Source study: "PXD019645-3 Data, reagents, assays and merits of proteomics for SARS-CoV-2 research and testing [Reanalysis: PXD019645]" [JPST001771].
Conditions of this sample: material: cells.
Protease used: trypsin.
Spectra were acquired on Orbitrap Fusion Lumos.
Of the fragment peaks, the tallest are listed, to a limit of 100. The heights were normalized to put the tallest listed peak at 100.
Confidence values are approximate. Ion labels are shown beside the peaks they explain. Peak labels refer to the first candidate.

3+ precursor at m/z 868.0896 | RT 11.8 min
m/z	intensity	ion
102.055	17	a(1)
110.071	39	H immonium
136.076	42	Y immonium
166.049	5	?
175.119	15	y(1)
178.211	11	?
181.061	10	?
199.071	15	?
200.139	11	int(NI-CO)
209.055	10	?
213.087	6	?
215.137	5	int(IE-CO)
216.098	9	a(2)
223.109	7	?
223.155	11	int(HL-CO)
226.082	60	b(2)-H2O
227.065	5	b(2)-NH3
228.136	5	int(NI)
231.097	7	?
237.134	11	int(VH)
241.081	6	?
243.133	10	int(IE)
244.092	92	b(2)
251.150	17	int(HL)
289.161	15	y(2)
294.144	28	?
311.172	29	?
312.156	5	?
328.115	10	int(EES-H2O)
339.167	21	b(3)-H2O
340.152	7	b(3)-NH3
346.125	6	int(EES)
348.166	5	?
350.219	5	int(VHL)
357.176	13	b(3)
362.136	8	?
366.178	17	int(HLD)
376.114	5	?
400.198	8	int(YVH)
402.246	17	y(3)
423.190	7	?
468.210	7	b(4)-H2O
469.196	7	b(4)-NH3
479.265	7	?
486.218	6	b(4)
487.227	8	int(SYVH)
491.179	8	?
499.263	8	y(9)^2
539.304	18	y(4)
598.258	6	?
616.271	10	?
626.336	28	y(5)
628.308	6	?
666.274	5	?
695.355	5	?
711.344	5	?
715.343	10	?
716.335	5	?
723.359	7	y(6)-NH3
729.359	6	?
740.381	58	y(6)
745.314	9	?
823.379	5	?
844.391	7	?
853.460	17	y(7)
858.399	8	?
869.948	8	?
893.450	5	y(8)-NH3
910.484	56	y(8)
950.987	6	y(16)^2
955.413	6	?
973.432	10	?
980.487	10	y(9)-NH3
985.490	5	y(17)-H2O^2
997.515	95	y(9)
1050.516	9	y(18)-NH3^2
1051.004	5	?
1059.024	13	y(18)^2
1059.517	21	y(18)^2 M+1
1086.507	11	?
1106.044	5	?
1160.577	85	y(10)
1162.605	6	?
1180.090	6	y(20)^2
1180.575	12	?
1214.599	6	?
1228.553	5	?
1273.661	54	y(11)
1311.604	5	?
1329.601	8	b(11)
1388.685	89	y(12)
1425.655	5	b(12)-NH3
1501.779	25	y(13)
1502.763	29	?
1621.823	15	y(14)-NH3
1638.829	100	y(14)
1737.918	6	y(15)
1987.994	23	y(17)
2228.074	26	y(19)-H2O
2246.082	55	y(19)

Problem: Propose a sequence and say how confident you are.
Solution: ENIEESYVHLDIYSGLNSHLNR
Confidence: almost certain

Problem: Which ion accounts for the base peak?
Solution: m/z 1638.829 = y(14); the last 14 residues (HLDIYSGLNSHLNR), charge 1+.

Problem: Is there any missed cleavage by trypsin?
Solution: None were missed.

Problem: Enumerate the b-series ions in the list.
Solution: b2, b3, b4 and b11.